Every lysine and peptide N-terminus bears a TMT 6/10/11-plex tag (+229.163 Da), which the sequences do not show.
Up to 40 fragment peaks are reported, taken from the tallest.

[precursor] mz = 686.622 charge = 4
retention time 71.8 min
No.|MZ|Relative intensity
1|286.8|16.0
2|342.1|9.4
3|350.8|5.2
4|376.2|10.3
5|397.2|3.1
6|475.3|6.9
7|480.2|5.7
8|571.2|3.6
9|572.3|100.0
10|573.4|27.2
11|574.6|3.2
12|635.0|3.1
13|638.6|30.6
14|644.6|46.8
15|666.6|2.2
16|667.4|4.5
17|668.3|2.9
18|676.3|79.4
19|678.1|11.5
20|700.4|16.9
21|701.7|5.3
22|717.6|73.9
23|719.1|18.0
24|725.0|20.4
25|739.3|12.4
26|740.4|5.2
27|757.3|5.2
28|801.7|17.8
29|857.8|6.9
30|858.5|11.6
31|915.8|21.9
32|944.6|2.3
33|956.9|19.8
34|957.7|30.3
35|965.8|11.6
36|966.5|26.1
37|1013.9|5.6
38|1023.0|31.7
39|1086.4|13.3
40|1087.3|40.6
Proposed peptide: DNDFIYHEAVPALDTLQPVK (99%)
Elemental formula: C120[13C]8H197N27[15N]2O37; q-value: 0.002; Protein match: Tyrosine-protein phosphatase non-receptor type 23 (PTPN23, Q9H3S7); Protein's organism: Homo sapiens
What each peak is: y3(2+) = 286.8, y4(2+) = 350.8, y1 = 376.2, y2 = 475.3, y3 = 572.3, y3 isotope = 573.4, y4 = 700.4, b10(2+) = 717.6, b12(2+) = 801.7, b14(2+) = 915.8, b15-H2O(2+) = 956.9, b15(2+) = 965.8, b17(2+) = 1086.4

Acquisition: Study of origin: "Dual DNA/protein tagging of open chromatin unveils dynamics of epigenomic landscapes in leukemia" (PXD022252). In terms of species, the sample is from Homo sapiens. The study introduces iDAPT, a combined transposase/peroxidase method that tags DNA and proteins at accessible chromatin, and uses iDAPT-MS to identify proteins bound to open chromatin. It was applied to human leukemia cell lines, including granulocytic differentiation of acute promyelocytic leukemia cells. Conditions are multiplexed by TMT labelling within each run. Sample conditions: material: nuclear lysate; extract: streptavidin enrichment of biotin-tagged chromatin proteins. The enzyme used for digestion was trypsin. The instrument was LTQ Orbitrap, and the fragmentation method was CID. Fragment m/z values are accurate only to about 0.5.